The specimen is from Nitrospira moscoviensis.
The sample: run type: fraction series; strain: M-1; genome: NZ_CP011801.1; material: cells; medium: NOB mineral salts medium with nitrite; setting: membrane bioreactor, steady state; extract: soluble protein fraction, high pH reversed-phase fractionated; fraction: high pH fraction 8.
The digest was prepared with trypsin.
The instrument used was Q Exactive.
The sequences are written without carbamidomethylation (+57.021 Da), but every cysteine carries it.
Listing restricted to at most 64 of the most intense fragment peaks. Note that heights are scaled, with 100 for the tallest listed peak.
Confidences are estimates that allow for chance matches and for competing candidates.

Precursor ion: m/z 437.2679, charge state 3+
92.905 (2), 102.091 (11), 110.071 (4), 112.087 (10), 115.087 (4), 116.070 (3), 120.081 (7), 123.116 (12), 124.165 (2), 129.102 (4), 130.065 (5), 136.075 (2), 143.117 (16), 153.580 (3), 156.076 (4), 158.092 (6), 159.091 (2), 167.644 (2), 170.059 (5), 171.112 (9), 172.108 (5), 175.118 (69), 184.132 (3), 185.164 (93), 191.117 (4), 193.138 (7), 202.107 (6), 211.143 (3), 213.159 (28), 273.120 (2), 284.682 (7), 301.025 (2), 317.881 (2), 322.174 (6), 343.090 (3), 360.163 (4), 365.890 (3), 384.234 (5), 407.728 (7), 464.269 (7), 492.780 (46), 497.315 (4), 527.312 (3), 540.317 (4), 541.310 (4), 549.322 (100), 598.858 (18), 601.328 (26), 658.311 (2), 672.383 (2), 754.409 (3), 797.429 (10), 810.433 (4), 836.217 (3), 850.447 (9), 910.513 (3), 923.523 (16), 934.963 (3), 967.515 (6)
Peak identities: 175.118 = y1, 601.328 = y5, 407.728 = y7^2, 464.269 = y8^2, 492.780 = y9^2, 549.322 = y10^2, 598.858 = y11^2, 213.159 = b2, 158.092 = y1-17, 273.120 = y2-17, 797.429 = y7-17, 910.513 = y8-17, 540.317 = y10-18^2, 185.164 = a2, 143.117 = LG-28 internal, 171.112 = LG internal, 211.143 = PL internal, 384.234 = GIGR internal, 112.087 = immonium R-17
Top hit: LVLGIGRPLTDR
Probability: 99%
PTMs: none
Precursor mass error: -4.5 ppm
Neutral mass: 1308.782 Da
Residues whose order the peaks leave open: G6-R7, P8-D11